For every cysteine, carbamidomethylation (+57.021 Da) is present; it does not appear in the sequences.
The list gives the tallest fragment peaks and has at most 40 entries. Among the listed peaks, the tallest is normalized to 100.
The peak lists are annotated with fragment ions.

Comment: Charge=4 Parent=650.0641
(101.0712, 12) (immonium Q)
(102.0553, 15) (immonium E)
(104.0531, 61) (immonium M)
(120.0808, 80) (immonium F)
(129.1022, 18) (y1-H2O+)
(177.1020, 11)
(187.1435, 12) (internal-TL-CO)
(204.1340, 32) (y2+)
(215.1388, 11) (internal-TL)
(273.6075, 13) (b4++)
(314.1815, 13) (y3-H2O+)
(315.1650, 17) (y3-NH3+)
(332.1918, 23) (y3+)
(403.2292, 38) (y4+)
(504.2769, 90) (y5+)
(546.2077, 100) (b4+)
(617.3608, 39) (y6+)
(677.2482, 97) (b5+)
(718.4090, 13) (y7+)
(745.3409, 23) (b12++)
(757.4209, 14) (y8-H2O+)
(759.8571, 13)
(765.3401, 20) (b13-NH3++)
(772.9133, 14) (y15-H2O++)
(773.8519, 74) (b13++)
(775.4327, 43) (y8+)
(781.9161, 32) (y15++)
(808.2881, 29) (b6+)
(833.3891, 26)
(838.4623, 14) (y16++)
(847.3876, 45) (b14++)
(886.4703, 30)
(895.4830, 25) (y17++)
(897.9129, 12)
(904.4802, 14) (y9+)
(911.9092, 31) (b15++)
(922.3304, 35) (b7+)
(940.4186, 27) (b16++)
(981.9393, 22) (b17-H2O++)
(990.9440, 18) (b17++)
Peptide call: RCNDMMNLGRLQGFEGTLTAQGK
Confidence: high, 99%
Mods: only the fixed ones | Molecular formula: C106H177N35O35S3 | Monoisotopic mass: 2596.2308 Da | Intensity explained: 93% | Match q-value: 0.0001 | From protein: Kalirin (KALRN, O60229) | Protein positions: 2100-2122 | Taxon: Homo sapiens | Order taken from the database: R1-D4, G9-Q12, G22-K23

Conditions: The biological source of the sample is Homo sapiens. Sample details: material: brain; extract: sarkosyl-insoluble fraction; method: label-free LC-MS/MS, Q Exactive Plus. For digestion, trypsin was used. Ion dissociation was performed by HCD.